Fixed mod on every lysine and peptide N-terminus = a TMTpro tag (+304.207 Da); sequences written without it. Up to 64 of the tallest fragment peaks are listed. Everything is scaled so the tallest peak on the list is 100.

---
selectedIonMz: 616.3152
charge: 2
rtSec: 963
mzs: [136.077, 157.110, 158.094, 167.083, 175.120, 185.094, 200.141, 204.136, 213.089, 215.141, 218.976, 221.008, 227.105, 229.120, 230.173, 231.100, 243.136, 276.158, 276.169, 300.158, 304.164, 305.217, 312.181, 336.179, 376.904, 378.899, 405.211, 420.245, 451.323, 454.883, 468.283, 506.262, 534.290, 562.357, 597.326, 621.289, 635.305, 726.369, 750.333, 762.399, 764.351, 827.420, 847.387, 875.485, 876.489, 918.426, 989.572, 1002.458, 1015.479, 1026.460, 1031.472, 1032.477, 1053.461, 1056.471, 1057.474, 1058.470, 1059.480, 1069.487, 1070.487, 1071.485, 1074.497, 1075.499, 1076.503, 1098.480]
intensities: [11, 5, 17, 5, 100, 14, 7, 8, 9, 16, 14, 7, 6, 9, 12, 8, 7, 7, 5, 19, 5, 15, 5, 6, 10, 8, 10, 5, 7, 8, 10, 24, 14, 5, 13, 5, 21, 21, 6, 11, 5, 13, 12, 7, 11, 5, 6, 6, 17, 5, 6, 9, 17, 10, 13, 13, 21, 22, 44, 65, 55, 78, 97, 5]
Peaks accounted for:
136.077  imm(Y)
157.110  y1-H2O
158.094  y1-NH3
175.120  y1
304.164  y2
305.217  whole tag
405.211  y3
468.283  b1
506.262  y4
597.326  b2
635.305  y5
726.369  b3
764.351  y6
827.420  b4
First choice: YEETTER (99%)
Mods: only the fixed ones
Formula: C46[13C]7H83N11[15N]2O20
Intensity explained: 26%
Cleavages seen: 6 of 6
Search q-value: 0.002
Protein's organism: Mus musculus

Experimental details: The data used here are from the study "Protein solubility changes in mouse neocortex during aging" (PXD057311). This one is from Mus musculus. Conditions of this sample: run type: fraction series; material: neocortex; fraction: basic pH fraction 20. Proteins were cut into peptides with trypsin. Recorded with HCD fragmentation (instrument: Orbitrap Exploris 480).